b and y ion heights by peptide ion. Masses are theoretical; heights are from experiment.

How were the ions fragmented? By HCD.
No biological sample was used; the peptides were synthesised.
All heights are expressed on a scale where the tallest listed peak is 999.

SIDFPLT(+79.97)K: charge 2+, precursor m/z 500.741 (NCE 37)
BEGIN PEAKS
    add_peak(147.11, 759) (y1)
    add_peak(201.12, 999) (b2)
    add_peak(316.15, 519) (b3)
    add_peak(328.13, 130) (y2)
    add_peak(538.26, 889) (y4)
    add_peak(685.33, 430) (y5)
    add_peak(800.36, 360) (y6)
END PEAKS

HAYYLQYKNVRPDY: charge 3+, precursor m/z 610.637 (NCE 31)
BEGIN PEAKS
    add_peak(182.08, 51) (y1)
    add_peak(209.10, 948) (b2)
    add_peak(297.11, 25) (y2)
    add_peak(324.66, 76) (b5 2+)
    add_peak(325.17, 25) (y5 2+)
    add_peak(372.17, 253) (b3)
    add_peak(388.69, 38) (b6 2+)
    add_peak(394.16, 215) (y3)
    add_peak(446.24, 177) (y7 2+)
    add_peak(527.77, 101) (y8 2+)
    add_peak(535.23, 607) (b4)
    add_peak(550.26, 417) (y4)
    add_peak(591.29, 51) (b9 2+)
    add_peak(591.80, 101) (y9 2+)
    add_peak(640.82, 25) (b10 2+)
    add_peak(648.31, 594) (b5)
    add_peak(649.33, 443) (y5)
    add_peak(718.88, 38) (b11 2+)
    add_peak(729.87, 202) (y11 2+)
    add_peak(763.37, 999) (y6)
    add_peak(776.37, 367) (b6)
    add_peak(811.40, 392) (y12 2+)
    add_peak(846.92, 367) (y13 2+)
    add_peak(891.47, 443) (y7)
    add_peak(939.44, 89) (b7)
    add_peak(1054.53, 405) (y8)
    add_peak(1182.59, 114) (y9)
    add_peak(1295.67, 51) (y10)
END PEAKS

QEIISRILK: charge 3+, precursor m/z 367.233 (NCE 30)
BEGIN PEAKS
    add_peak(147.11, 440) (y1)
    add_peak(258.11, 30) (b2)
    add_peak(260.20, 110) (y2)
    add_peak(265.19, 10) (y4 2+)
    add_peak(308.71, 529) (y5 2+)
    add_peak(365.25, 759) (y6 2+)
    add_peak(373.28, 30) (y3)
    add_peak(420.75, 30) (b7 2+)
    add_peak(421.79, 180) (y7 2+)
    add_peak(477.29, 260) (b8 2+)
    add_peak(486.32, 10) (y8 2+)
    add_peak(529.38, 60) (y4)
    add_peak(616.41, 999) (y5)
    add_peak(729.50, 400) (y6)
    add_peak(842.58, 10) (y7)
END PEAKS

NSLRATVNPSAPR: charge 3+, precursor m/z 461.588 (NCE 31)
BEGIN PEAKS
    add_peak(175.12, 160) (y1)
    add_peak(202.08, 40) (b2)
    add_peak(264.15, 539) (y5 2+)
    add_peak(272.17, 100) (y2)
    add_peak(315.17, 10) (b3)
    add_peak(321.17, 20) (y6 2+)
    add_peak(322.18, 50) (b6 2+)
    add_peak(343.21, 140) (y3)
    add_peak(428.74, 10) (b8 2+)
    add_peak(430.24, 370) (y4)
    add_peak(471.27, 20) (b4)
    add_peak(527.29, 999) (y5)
    add_peak(534.80, 50) (y10 2+)
    add_peak(542.30, 60) (b5)
    add_peak(591.34, 160) (y11 2+)
    add_peak(634.86, 130) (y12 2+)
    add_peak(641.34, 160) (y6)
    add_peak(643.35, 310) (b6)
    add_peak(740.40, 20) (y7)
    add_peak(742.42, 330) (b7)
    add_peak(856.46, 250) (b8)
END PEAKS

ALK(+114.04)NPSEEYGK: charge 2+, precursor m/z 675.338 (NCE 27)
BEGIN PEAKS
    add_peak(147.11, 30) (y1)
    add_peak(185.13, 50) (b2)
    add_peak(204.13, 90) (y2)
    add_peak(367.20, 100) (y3)
    add_peak(427.27, 509) (b3)
    add_peak(496.24, 70) (y4)
    add_peak(541.31, 160) (b4)
    add_peak(583.28, 470) (y9 2+)
    add_peak(639.82, 120) (y10 2+)
    add_peak(712.31, 60) (y6)
    add_peak(809.37, 999) (y7)
    add_peak(854.44, 20) (b7)
    add_peak(923.41, 829) (y8)
    add_peak(983.48, 40) (b8)
    add_peak(1146.54, 50) (b9)
    add_peak(1165.55, 220) (y9)
END PEAKS

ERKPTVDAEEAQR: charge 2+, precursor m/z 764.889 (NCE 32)
BEGIN PEAKS
    add_peak(175.12, 285) (y1)
    add_peak(286.15, 428) (b2)
    add_peak(374.21, 428) (y3)
    add_peak(414.25, 285) (b3)
    add_peak(503.26, 285) (y4)
    add_peak(622.32, 285) (y11 2+)
    add_peak(700.37, 999) (y12 2+)
    add_peak(703.34, 999) (y6)
    add_peak(826.44, 714) (b7)
    add_peak(1115.53, 428) (y10)
    add_peak(1155.56, 285) (b10)
    add_peak(1226.60, 285) (b11)
    add_peak(1243.63, 428) (y11)
    add_peak(1354.66, 428) (b12)
END PEAKS

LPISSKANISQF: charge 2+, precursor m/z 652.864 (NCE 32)
BEGIN PEAKS
    add_peak(166.09, 999) (y1)
    add_peak(211.14, 689) (b2)
    add_peak(294.14, 140) (y2)
    add_peak(324.23, 130) (b3)
    add_peak(381.18, 110) (y3)
    add_peak(406.24, 70) (b8 2+)
    add_peak(596.32, 180) (y11 2+)
    add_peak(697.42, 80) (b7)
    add_peak(807.44, 70) (y7)
    add_peak(811.47, 330) (b8)
    add_peak(894.47, 160) (y8)
    add_peak(924.55, 130) (b9)
    add_peak(981.50, 579) (y9)
    add_peak(1011.58, 120) (b10)
    add_peak(1094.58, 360) (y10)
    add_peak(1191.64, 70) (y11)
END PEAKS

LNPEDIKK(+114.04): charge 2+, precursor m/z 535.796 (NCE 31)
BEGIN PEAKS
    add_peak(228.13, 250) (b2)
    add_peak(261.16, 70) (y1)
    add_peak(389.25, 140) (y2)
    add_peak(422.23, 999) (y6 2+)
    add_peak(479.25, 30) (y7 2+)
    add_peak(502.33, 110) (y3)
    add_peak(617.36, 200) (y4)
    add_peak(746.40, 120) (y5)
    add_peak(843.46, 779) (y6)
    add_peak(957.50, 20) (y7)
END PEAKS

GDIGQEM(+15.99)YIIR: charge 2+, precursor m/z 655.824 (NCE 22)
BEGIN PEAKS
    add_peak(173.06, 20) (b2)
    add_peak(175.12, 300) (y1)
    add_peak(286.14, 240) (b3)
    add_peak(288.20, 330) (y2)
    add_peak(343.16, 150) (b4)
    add_peak(401.29, 160) (y3)
    add_peak(420.72, 10) (y6 2+)
    add_peak(471.22, 200) (b5)
    add_peak(484.75, 140) (y7 2+)
    add_peak(513.26, 529) (y8 2+)
    add_peak(564.35, 190) (y4)
    add_peak(569.80, 999) (y9 2+)
    add_peak(600.26, 100) (b6)
    add_peak(627.31, 40) (y10 2+)
    add_peak(711.39, 290) (y5)
    add_peak(747.30, 70) (b7)
    add_peak(840.43, 659) (y6)
    add_peak(910.36, 60) (b8)
    add_peak(968.49, 270) (y7)
    add_peak(1023.45, 140) (b9)
    add_peak(1025.51, 959) (y8)
    add_peak(1136.53, 130) (b10)
    add_peak(1138.59, 20) (y9)
END PEAKS

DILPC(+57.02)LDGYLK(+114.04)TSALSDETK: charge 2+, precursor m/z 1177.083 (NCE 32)
BEGIN PEAKS
    add_peak(229.12, 440) (b2)
    add_peak(248.16, 170) (y2)
    add_peak(342.20, 90) (b3)
    add_peak(377.20, 50) (y3)
    add_peak(579.26, 250) (y5)
    add_peak(599.29, 70) (b5)
    add_peak(692.35, 190) (y6)
    add_peak(763.38, 110) (y7)
    add_peak(850.42, 210) (y8)
    add_peak(951.46, 549) (y9)
    add_peak(957.96, 50) (y16 2+)
    add_peak(1006.49, 999) (y17 2+)
    add_peak(1063.03, 140) (y18 2+)
    add_peak(1193.60, 440) (y10)
    add_peak(1306.68, 320) (y11)
    add_peak(1469.75, 90) (y12)
    add_peak(1526.77, 330) (y13)
    add_peak(1641.80, 180) (y14)
    add_peak(1754.88, 100) (y15)
END PEAKS

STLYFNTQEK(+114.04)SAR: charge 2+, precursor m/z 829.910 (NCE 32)
BEGIN PEAKS
    add_peak(175.12, 80) (y1)
    add_peak(189.09, 140) (b2)
    add_peak(246.16, 50) (y2)
    add_peak(302.17, 200) (b3)
    add_peak(333.19, 170) (y3)
    add_peak(465.23, 70) (b4)
    add_peak(467.24, 30) (y7 2+)
    add_peak(524.26, 30) (y8 2+)
    add_peak(575.33, 160) (y4)
    add_peak(597.80, 40) (y9 2+)
    add_peak(679.33, 60) (y10 2+)
    add_peak(704.37, 170) (y5)
    add_peak(832.43, 230) (y6)
    add_peak(933.47, 450) (y7)
    add_peak(1047.52, 869) (y8)
    add_peak(1194.59, 999) (y9)
    add_peak(1357.65, 420) (y10)
    add_peak(1470.73, 70) (y11)
END PEAKS

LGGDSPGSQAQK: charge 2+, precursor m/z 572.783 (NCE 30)
BEGIN PEAKS
    add_peak(147.11, 90) (y1)
    add_peak(171.11, 200) (b2)
    add_peak(228.13, 80) (b3)
    add_peak(275.17, 40) (y2)
    add_peak(343.16, 150) (b4)
    add_peak(346.21, 110) (y3)
    add_peak(358.19, 160) (y7 2+)
    add_peak(401.71, 70) (y8 2+)
    add_peak(430.19, 130) (b5)
    add_peak(474.27, 30) (y4)
    add_peak(516.24, 50) (y11 2+)
    add_peak(561.30, 60) (y5)
    add_peak(618.32, 140) (y6)
    add_peak(715.37, 999) (y7)
    add_peak(799.36, 10) (b9)
    add_peak(802.41, 330) (y8)
    add_peak(870.40, 30) (b10)
    add_peak(917.43, 70) (y9)
    add_peak(974.45, 220) (y10)
    add_peak(998.45, 10) (b11)
    add_peak(1031.48, 450) (y11)
END PEAKS

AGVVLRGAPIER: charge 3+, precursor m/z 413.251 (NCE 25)
BEGIN PEAKS
    add_peak(129.07, 50) (b2)
    add_peak(175.12, 50) (y1)
    add_peak(228.13, 60) (b3)
    add_peak(257.65, 70) (y4 2+)
    add_peak(399.73, 30) (y7 2+)
    add_peak(417.25, 20) (y3)
    add_peak(456.27, 340) (y8 2+)
    add_peak(505.81, 999) (y9 2+)
    add_peak(514.30, 120) (y4)
    add_peak(555.34, 430) (y10 2+)
    add_peak(583.85, 959) (y11 2+)
    add_peak(596.39, 20) (b6)
    add_peak(642.36, 30) (y6)
    add_peak(653.41, 20) (b7)
    add_peak(724.45, 30) (b8)
END PEAKS